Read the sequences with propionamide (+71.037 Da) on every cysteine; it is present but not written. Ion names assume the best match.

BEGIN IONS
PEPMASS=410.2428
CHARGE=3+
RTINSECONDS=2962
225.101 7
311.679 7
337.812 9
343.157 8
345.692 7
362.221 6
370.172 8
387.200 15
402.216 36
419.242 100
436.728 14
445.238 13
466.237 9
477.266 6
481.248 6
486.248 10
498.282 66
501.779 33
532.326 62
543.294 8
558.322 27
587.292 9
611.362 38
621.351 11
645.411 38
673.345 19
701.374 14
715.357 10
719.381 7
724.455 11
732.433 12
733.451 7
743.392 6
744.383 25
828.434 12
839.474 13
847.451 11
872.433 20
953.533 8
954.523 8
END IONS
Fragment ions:
345.69 → y5++
370.17 → y3-NH3
387.20 → y3
436.73 → y7-NH3++
445.24 → y7++
501.78 → y8++
558.32 → y9++
673.35 → y5-NH3
743.39 → y6-H2O
744.38 → y6-NH3
872.43 → y7-NH3
Suggested sequence: LLIQAFRPDR (99%)
PTMs: none
Chemical formula: C56H93N17O14
Matched intensity: 25%
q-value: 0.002
Species: Homo sapiens
Measured neutral mass: 1227.707 Da
Order not shown by the fragments: Q4-A5, F6-R7, P8-R10

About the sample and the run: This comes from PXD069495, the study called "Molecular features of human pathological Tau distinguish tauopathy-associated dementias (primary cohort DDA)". The sample derives from Homo sapiens. Conditions of this sample: material: cerebral cortex; clinical group: chronic traumatic encephalopathy; extract: sarkosyl-insoluble fraction. Protein cleavage by trypsin. Source instrument: timsTOF Pro.